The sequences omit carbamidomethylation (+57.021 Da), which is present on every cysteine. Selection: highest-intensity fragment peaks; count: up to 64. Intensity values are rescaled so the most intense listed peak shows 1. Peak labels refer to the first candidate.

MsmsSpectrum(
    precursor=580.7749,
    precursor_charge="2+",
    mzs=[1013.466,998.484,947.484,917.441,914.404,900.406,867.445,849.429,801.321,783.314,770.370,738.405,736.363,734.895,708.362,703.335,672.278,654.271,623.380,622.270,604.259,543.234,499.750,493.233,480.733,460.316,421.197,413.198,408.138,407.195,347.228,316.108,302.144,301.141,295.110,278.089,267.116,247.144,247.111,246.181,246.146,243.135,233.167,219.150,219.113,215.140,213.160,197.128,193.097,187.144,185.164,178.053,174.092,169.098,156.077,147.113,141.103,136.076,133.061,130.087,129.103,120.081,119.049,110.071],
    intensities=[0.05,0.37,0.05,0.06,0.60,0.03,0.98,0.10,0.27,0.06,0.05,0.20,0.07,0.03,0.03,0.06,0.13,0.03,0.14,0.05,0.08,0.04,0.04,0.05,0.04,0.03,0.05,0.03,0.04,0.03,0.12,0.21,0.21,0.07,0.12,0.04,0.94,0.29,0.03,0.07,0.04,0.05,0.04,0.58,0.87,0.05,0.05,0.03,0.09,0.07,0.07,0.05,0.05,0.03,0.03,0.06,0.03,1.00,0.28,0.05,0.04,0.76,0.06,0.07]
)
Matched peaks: immonium H (110.07) | immonium F (120.08) | a2 (219.15) | b2 (247.14) | y2 (316.11) | y4 (543.23) | y5-H2O (654.27) | y5 (672.28) | y6-H2O (783.31) | y6 (801.32) | y7 (914.40) | y8 (1013.47)
Putative peptide: FVIEENLHC [0.99]
Theoretical neutral mass: 1159.5332 Da
Backbone bonds with an ion: 6 of 8
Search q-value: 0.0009
Source protein: Nuclear cap-binding protein subunit 1 (NCBP1, Q09161)
Measured neutral mass: 1159.535 Da
Peptide ends: one end was not made by the enzyme

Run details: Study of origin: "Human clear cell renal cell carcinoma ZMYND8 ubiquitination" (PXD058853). The sample was prepared from Homo sapiens. Conditions of this sample: strain: HEK293T; material: cell lysate immunoprecipitate; genotype: overexpression of tagged ZMYND8, ubiquitin and SPOP. For digestion, trypsin was used. Spectra from LTQ Orbitrap Elite. These are deconvoluted peaks, so an ion of higher charge, the precursor included, can appear at its 1+ m/z.